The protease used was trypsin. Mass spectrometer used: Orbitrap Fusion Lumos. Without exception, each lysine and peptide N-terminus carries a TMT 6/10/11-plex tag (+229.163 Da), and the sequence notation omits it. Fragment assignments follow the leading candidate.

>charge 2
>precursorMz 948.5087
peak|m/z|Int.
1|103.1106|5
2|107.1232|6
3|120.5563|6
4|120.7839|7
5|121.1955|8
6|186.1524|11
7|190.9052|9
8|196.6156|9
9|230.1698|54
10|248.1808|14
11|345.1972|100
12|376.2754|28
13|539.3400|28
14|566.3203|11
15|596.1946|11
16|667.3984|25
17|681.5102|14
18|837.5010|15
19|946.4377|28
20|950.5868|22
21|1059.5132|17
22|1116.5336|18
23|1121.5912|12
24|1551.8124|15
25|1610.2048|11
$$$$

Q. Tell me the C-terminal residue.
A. Lysine, written K.

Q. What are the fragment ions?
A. 230.1698 -> tag ion; 345.1972 -> b1; 376.2754 -> y1; 539.3400 -> y2; 667.3984 -> y3; 837.5010 -> y5; 946.4377 -> b7; 950.5868 -> y6; 1059.5132 -> b8; 1116.5336 -> b9; 1551.8124 -> y12

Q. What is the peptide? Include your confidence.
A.
#1 N[Deamidated]AGTEQDLGIQYK (prob. 0.99)